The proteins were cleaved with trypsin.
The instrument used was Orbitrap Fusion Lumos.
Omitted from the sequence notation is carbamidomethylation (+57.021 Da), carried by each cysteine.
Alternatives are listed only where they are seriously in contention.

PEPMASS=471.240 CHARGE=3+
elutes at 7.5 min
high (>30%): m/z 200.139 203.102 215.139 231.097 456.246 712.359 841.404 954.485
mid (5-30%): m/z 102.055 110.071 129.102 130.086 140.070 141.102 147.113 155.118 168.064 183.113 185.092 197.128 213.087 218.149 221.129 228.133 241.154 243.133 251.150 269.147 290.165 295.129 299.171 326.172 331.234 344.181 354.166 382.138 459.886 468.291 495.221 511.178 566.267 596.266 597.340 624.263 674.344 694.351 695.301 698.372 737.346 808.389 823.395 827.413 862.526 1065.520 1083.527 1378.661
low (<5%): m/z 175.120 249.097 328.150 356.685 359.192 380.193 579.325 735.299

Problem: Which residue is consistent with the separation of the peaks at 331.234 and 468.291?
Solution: The spacing of 137.057 matches histidine (H), whose residue mass is 137.059.

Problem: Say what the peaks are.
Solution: Imm-E = 102.055; Imm-H = 110.071; y(1)-H2O = 129.102; y(1)-NH3 = 130.086; y(1) = 147.113; int LT-H2O = 197.128; a(2) = 200.139; int TE-CO = 203.102; int TE-H2O = 213.087; int LT = 215.139; y(2) = 218.149; b(2) = 228.133; int TE = 231.097; int EL = 243.133; int HL = 251.150; y(5)-H2O²⁺ = 290.165; y(5)²⁺ = 299.171; int LTE-H2O = 326.172; y(3) = 331.234; int LTE = 344.181; y(6)²⁺ = 356.685; int EHL = 380.193; int DEH = 382.138; y(4) = 468.291; int DEHL = 495.221; int EDEH = 511.178; y(5)-H2O = 579.325; y(5) = 597.340; y(6)-H2O = 694.351; y(6) = 712.359; y(7)-H2O = 823.395; y(7) = 841.404; y(8) = 954.485; y(9)-H2O = 1065.520; y(9) = 1083.527

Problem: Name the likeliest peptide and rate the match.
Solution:
#1 NLTELEDEHLAK (99%)

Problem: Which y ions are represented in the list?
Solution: y1, y2, y3, y4, y5, y6, y7, y8 and y9.

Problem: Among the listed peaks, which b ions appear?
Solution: b2.

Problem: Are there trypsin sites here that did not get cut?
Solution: None.